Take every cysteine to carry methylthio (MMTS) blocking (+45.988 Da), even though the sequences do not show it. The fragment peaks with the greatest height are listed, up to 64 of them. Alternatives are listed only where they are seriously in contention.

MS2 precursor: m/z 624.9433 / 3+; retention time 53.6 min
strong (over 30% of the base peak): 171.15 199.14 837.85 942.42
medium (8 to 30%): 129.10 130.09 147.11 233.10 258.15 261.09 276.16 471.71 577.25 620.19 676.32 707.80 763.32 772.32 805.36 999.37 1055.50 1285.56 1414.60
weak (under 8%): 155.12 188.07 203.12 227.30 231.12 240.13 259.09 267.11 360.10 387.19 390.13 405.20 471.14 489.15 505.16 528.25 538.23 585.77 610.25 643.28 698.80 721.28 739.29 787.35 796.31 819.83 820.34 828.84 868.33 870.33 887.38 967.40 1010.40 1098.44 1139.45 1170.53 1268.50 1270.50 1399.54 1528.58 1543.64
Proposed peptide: VVMEEDDIHEVGDEEK 0.99
Formula: C77H121N19O33S
Bonds covered: 14 of 15
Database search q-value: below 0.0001
Precursor neutral mass: 1871.808 Da
Fragment matches: 171.15 is a2 | 837.85 is y14(2+) | 199.14 is b2 | 942.42 is y8 | 805.36 is y7 | 577.25 is y5 | 772.32 is y13(2+) | 261.09 is internal-ME | 676.32 is y6 | 763.32 is y13-18(2+) | 147.11 is y1 | 233.10 is internal-ME-28 | 707.80 is y12(2+) | 276.16 is y2 | 129.10 is y1-18 | 471.71 is y8(2+) | 130.09 is y1-17 | 258.15 is y2-18 | 1055.50 is y9 | 1414.60 is y12 | 1285.56 is y11 | 203.12 is internal-VM-28 | 387.19 is y3-18 | 698.80 is y12-18(2+) | 643.28 is y11(2+) | 887.38 is y15(2+) | 405.20 is y3 | 1170.53 is y10 | 528.25 is y9(2+) | 787.35 is y7-18 | 360.10 is internal-EDD | 390.13 is internal-MEE | 1543.64 is y13 | 231.12 is internal-VM | 489.15 is internal-EEDD | 259.09 is internal-EE | 585.77 is y10(2+) | 828.84 is y14-18(2+) | 267.11 is internal-HE | 505.16 is internal-MEED

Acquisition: This sample is of Arabidopsis thaliana origin. Conditions of this sample: strain: Col-0; material: seedlings, 7-day-old; extract: streptavidin pull-down of biotinylated proteins, on-bead trypsin digest. Peptides were generated by digestion with trypsin. Acquisition details: instrument Orbitrap Exploris 480, fragmentation HCD.